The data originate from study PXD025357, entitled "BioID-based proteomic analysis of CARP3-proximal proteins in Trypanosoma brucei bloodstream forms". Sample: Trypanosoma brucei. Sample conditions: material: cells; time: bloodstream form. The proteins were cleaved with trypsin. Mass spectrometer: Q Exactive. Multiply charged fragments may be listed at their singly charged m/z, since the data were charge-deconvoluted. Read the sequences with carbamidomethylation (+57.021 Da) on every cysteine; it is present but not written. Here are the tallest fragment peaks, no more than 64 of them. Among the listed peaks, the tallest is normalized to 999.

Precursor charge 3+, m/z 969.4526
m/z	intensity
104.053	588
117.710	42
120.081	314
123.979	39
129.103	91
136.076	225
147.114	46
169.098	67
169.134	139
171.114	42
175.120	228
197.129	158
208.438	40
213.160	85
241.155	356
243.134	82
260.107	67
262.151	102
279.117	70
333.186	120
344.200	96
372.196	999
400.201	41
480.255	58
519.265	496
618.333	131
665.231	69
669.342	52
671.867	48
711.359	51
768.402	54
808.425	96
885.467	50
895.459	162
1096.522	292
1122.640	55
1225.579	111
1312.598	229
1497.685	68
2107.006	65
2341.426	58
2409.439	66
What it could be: {"(+27.99)-VLMFVCVNPASYNASESNSSLQFASR": "very likely, 90%"}
PTMs: formylation on the N-terminus
Calculated monoisotopic mass: 2905.3375 Da
Precursor mass error: -0.5 ppm
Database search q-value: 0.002
Source protein: Kinesin-like protein (Tb10.61.1750, Q388B7)
Order not fixed by the main ion series: V1-L2, C6-Y12, N13-A14, S17-N18, S20-Q22
Annotated peaks:
  104.053 imm. M
  120.081 imm. F
  136.076 imm. Y
  169.098 PA internal
  175.120 y1
  213.160 a2
  241.155 b2
  260.107 VC internal
  262.151 y2
  279.117 MF internal
  333.186 y3
  344.200 a3
  372.196 b3
  480.255 y4
  519.265 b4
  618.333 b5
  808.425 y7
  895.459 y8
  1096.522 y10
  1225.579 y11
  1312.598 y12
  1497.685 y14